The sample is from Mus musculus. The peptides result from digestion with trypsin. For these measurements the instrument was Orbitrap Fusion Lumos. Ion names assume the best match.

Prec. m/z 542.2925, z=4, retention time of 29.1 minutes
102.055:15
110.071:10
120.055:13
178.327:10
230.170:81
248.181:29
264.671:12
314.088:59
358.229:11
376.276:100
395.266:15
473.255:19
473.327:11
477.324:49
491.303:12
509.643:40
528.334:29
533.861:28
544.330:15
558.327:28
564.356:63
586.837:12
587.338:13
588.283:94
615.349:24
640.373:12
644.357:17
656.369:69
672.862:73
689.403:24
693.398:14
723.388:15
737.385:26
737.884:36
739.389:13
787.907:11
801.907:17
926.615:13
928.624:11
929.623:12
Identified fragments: 376.276: y_1 +K(tmt), 477.324: y_2 +T, 564.356: y_3 +S, 693.398: y_4 +E, 358.229: b_1 +(tmt)-Q, 473.255: b_2 +D, 588.283: b_3 +D, 558.327: b_6++ +LGK(tmt), 586.837: b_7++ +G, 615.349: b_8++ +G, 672.862: b_9++ +N(deam), 737.385: b_10++ +E, 801.907: b_11++ +E, 587.338: int K(tmt)GGN(deam), 102.055: Imm-E, 230.170: cleaved tag, 737.884: b_10++ 13C
Match: (tmt)-QDDLGK(tmt)GGN(deam)EESTK(tmt) (prob. 0.98)
Formula: C82[13C]12H155N20[15N]3O34
Precursor error: -0.5 ppm
Source protein: Superoxide dismutase [Cu-Zn] (Sod1, P08228)
Measured neutral mass: 2165.141 Da
Order not fixed by the main ion series: L4-K6